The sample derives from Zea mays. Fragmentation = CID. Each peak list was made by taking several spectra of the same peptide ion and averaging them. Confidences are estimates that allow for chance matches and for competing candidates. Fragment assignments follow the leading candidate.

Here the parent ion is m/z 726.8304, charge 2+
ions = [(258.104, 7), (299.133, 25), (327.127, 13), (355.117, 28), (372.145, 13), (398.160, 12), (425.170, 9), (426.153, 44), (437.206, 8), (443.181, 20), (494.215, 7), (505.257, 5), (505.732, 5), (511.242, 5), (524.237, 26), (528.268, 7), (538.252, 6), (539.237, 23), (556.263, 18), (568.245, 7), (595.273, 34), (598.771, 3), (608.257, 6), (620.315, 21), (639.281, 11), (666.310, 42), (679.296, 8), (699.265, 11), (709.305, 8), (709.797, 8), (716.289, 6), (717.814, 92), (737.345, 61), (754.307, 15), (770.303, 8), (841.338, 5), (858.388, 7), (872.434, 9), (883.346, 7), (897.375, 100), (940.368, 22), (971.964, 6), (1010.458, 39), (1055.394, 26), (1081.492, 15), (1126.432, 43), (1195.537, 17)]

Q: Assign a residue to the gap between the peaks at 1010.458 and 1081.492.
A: The distance between the peaks is 71.034, which fits the residue mass of alanine (A), 71.037.

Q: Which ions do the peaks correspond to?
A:
258.104: b2
355.117: b3-NH3
372.145: b3
425.170: b4-H2O
426.153: b4-NH3
437.206: y3
443.181: b4
505.732: y9++
524.237: y4
528.268: a5
538.252: b5-H2O
539.237: b5-NH3
556.263: b5
595.273: y5
666.310: y6
699.265: b6-NH3
716.289: b6
717.814: parent-H2O++
737.345: y7
770.303: b7-NH3
841.338: b8-NH3
897.375: y8
1010.458: y9
1081.492: y10
1195.537: y11

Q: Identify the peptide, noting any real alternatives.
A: QENALC[Carbamidomethyl]AAASFDR
Confidence: secure

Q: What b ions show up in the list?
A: b2, b3, b4, b5 and b6.